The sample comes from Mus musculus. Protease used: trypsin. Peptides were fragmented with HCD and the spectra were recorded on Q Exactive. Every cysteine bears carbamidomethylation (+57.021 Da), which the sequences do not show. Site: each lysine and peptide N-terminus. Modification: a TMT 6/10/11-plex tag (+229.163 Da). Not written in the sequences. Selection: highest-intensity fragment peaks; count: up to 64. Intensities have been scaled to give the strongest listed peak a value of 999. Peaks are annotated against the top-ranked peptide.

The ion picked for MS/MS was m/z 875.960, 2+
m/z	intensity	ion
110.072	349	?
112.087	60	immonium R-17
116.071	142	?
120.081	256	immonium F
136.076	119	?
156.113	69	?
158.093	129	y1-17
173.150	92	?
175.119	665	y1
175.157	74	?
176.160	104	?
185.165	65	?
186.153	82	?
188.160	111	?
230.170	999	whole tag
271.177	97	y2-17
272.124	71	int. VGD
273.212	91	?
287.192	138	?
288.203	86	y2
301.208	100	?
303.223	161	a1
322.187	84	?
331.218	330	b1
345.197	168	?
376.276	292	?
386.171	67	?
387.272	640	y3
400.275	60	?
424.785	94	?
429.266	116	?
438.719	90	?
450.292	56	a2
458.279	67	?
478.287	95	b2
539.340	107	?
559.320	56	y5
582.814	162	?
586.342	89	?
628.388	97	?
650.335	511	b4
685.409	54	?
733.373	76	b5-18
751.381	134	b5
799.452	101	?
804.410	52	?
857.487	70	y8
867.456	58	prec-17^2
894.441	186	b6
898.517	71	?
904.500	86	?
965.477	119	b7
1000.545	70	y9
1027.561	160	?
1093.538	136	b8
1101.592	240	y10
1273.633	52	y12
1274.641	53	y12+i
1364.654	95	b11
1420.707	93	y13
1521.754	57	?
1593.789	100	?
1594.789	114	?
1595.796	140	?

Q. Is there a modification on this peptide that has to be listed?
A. Yep: methylation on E6.

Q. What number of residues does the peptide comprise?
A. 14 residues long.

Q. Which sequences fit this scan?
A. {"TFGDTE[Methyl]AQVGDVLR": "good"}